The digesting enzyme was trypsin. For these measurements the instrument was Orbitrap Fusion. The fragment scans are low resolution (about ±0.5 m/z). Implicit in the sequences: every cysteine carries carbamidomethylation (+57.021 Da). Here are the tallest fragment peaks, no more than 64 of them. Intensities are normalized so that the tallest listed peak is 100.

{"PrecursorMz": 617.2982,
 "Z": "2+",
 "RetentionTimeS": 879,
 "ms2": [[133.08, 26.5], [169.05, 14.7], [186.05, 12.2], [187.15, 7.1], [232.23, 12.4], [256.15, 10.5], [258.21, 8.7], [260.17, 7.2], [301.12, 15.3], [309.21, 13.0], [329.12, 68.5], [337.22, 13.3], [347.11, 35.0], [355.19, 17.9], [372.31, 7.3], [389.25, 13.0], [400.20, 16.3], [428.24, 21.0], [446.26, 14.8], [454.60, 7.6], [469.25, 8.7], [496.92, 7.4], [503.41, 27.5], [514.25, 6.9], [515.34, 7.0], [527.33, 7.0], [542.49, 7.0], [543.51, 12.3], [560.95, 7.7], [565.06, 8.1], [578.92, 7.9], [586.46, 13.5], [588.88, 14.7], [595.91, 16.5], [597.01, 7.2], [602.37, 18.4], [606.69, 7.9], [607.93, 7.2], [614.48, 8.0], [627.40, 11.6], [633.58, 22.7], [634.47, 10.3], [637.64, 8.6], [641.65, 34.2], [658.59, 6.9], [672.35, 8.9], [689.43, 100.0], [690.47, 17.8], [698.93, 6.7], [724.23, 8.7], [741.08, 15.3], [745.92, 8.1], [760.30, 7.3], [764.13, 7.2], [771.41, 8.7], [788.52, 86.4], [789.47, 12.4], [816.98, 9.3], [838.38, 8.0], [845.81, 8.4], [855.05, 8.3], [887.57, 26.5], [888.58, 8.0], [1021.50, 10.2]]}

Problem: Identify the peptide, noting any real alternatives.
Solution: EGCVVSVNNQK
Estimated probability: 0.99

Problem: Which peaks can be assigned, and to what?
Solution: 389.25 y3+, 503.41 y4+, 602.37 y5+, 689.43 y6+, 788.52 y7+, 887.57 y8+, 187.15 b2+, 347.11 b3+, 446.26 b4+, 258.21 y2-NH3+, 372.31 y3-NH3+, 515.34 y9-H2O++, 169.05 b2-H2O+, 329.12 b3-H2O+, 428.24 b4-H2O+, 527.33 b5-H2O+, 690.47 y6+ isotope, 789.47 y7+ isotope, 888.58 y8+ isotope

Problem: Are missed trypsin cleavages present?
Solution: Zero.

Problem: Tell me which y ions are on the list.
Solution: y3, y4, y5, y6, y7 and y8.